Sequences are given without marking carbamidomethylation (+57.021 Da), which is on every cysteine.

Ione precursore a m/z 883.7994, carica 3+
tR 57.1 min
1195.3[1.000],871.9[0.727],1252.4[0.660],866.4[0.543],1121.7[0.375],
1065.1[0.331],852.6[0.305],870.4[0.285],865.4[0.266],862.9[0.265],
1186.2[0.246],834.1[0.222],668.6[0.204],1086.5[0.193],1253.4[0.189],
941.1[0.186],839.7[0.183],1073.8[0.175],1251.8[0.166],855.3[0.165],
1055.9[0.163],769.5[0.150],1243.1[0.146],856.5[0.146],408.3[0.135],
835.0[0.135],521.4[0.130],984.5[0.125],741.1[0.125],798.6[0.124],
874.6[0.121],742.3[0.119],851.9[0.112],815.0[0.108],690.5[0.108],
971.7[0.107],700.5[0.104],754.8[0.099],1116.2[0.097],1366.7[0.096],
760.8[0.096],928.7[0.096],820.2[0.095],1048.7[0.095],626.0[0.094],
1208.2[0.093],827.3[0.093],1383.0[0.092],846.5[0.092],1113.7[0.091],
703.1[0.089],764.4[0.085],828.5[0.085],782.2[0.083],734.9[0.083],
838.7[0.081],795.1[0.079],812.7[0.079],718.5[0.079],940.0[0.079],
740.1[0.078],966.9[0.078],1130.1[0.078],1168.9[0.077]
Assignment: SGRPLLIIADDVESEALTTM[Oxidation]IFNK (confidence 99%)
Formula: C116H193N29O39S
Theoretical neutral mass: 2648.3731 Da
Intensity explained: 37%
Bond coverage: 10 of 23
Residues the ladder does not order: S1-V12, S14-A16
Ions assigned: 408.3 y3, 521.4 y4, 626.0 b12 2+, 668.6 y5, 690.5 b13 2+, 700.5 y12 2+, 769.5 y6, 798.6 b15 2+ or y14-H2O 2+, 834.1 b16 2+, 870.4 y7, 941.1 b18 2+, 1065.1 b20 2+, 1121.7 b21 2+, 1195.3 b22 2+, 1252.4 b23 2+

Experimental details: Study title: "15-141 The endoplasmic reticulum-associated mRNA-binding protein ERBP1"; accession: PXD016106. The material is from Trypanosoma brucei. Recorded for this sample: material: bloodstream-form cells, affinity-purified protein complexes; extract: tandem affinity purification eluate. Peptides were generated by digestion with trypsin. Acquisition: CID on LTQ Orbitrap. Expect fragment mass errors of up to 0.5 m/z.